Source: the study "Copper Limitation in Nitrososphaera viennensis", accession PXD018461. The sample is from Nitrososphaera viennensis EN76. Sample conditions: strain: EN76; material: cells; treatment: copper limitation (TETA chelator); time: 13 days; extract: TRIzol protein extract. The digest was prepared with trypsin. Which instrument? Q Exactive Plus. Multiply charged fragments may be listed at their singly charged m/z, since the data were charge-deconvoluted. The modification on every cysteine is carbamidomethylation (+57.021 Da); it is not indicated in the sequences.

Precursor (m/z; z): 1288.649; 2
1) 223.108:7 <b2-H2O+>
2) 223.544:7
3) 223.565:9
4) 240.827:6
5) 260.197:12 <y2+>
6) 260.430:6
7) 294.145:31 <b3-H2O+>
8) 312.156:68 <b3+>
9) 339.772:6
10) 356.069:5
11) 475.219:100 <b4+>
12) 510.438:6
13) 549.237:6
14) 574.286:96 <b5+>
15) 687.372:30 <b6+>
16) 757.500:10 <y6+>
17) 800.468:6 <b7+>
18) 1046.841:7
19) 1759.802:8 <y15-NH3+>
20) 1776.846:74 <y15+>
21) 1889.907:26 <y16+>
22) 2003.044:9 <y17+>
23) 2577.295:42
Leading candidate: (ac)-PTAYVLINCDLGSEEDIIRDLK - 90%
Modified residues: acetylation on the N-terminus | Formula: C112H182N28O39S | Calculated monoisotopic mass: 2575.2840 Da | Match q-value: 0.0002 | Source protein: Putative transcriptional regulator, AsnC family (NVIE_029150, A0A060HVW9) | Position in protein: 2-23 | Species: Nitrososphaera viennensis | Residues the ladder does not order: P1-A3, N8-D16, I17-D20, L21-K22